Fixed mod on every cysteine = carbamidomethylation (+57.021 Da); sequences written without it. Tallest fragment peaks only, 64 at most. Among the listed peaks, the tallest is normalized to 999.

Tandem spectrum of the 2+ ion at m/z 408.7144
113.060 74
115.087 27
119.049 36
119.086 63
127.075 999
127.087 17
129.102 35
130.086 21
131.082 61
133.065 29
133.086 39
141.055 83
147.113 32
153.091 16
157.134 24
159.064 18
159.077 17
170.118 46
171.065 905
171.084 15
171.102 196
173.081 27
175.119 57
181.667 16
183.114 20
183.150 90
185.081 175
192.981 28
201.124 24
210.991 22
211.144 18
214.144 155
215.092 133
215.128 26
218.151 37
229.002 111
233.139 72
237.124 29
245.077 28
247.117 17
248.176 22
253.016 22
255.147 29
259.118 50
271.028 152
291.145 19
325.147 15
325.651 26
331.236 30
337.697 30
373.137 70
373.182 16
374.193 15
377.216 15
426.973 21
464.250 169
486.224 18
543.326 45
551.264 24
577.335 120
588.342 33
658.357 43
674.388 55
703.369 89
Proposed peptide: SADGLTPR
P(correct): 0.90
Mods: none | Molecular formula: C33H57N11O13 | Protein match: Polyphosphate kinase (ppk, P9WHV9) | Species: Mycobacterium tuberculosis | Observed mass: 815.414 Da | Order not fixed by the main ion series: S1-A2, G4-P7
Interpreted peaks: y1 = 175.119, y5 = 543.326, y6 = 658.357, b2 = 159.077, y2-NH3 = 255.147, a2 = 131.082

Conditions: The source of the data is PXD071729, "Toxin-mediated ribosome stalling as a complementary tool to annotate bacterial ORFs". The sample under study is from Mycobacterium tuberculosis H37Rv. Digestion of the proteins employed trypsin. MS used: Orbitrap Eclipse.